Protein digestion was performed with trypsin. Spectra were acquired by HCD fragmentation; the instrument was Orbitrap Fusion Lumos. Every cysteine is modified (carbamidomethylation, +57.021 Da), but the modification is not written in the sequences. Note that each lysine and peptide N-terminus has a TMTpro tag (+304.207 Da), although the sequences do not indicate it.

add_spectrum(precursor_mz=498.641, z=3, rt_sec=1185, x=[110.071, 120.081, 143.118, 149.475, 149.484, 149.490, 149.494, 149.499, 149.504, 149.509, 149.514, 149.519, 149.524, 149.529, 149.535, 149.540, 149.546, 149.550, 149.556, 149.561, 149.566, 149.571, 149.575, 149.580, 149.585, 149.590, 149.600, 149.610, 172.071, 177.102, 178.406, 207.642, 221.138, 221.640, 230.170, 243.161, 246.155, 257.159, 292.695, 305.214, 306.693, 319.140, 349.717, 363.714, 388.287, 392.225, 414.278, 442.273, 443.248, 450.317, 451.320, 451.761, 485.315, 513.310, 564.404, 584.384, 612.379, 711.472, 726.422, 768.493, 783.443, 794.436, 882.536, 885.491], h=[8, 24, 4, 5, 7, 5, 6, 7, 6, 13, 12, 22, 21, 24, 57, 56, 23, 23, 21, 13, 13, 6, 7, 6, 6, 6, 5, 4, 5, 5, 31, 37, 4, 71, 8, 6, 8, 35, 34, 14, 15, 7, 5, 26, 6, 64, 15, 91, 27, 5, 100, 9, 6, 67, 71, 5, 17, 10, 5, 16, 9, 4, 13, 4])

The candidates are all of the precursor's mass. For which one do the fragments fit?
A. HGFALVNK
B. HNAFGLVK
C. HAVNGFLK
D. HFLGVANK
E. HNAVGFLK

C

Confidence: confident
Peak assignments: 110.071 imm(H), 120.081 imm(F), 172.071 int NG, 221.640 b1 2+, 257.159 b2 2+, 305.214 tag ion, 306.693 b3 2+, 319.140 int NGF, 363.714 b4 2+, 392.225 b5 2+, 414.278 a1, 442.273 b1, 451.320 y1, 485.315 a2, 513.310 b2, 564.404 y2, 584.384 a3, 612.379 b3, 711.472 y3, 726.422 b4, 768.493 y4, 783.443 b5, 882.536 y5